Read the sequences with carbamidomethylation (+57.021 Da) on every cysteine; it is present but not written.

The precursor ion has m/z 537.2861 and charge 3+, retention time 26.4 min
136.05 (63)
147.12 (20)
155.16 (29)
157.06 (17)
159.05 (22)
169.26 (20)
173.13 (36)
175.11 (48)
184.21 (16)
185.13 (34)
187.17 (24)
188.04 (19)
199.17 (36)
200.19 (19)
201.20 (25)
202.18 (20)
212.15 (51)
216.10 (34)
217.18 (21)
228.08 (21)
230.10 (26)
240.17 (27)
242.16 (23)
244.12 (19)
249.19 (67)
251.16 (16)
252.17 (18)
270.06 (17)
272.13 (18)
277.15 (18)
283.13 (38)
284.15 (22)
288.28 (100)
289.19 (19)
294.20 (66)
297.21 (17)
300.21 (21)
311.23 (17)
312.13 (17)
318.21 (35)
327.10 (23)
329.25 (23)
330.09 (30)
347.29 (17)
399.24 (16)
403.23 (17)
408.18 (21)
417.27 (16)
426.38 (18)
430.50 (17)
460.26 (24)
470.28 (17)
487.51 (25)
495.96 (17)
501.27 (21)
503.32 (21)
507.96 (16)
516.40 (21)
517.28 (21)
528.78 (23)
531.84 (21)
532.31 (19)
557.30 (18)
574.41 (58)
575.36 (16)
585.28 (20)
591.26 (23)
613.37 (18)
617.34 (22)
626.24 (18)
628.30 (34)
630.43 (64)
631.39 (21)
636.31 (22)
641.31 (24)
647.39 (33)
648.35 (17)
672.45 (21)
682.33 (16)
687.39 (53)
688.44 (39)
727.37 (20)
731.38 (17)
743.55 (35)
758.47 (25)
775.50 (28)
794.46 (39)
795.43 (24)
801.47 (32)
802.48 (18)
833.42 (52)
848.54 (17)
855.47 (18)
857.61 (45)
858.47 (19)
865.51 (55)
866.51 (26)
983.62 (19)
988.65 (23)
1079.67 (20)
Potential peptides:
#1 AGTVTTDVAGTVKDFK - 98%
Mods: none | Elemental formula: C70H116N18O25 | Calculated monoisotopic mass: 1608.8359 Da | Precursor error: +0.4 ppm | Bonds covered: 8 of 15 | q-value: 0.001 | Residues the ladder does not order: A1-T3, D7-V8, G10-T11, V12-D14
Ion assignments: y2 (294.20), y8 (865.51), b3-H2O (212.15), y7 (794.46), b7-H2O (628.30), b3 (230.10), y8 M+1 (866.51), y12^2 (641.31), y7 M+1 (795.43), b4 (329.25), y5 (636.31), y1 (147.12), y10 (1079.67), b4-H2O (311.23)

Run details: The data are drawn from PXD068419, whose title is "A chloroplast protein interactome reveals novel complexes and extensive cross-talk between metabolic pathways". Sample organism: Chlamydomonas reinhardtii. Conditions of this sample: material: cells; genotype: expressing Venus-3xFLAG-tagged chloroplast protein; treatment: anti-FLAG affinity purification; medium: TP medium, air bubbling, 150 umol photons m-2 s-1 light; extract: FLAG pull-down eluate, in-gel tryptic digest. Cleavage enzyme: trypsin. Data acquired on Orbitrap Fusion Lumos. Expect fragment mass errors of up to 0.5 m/z.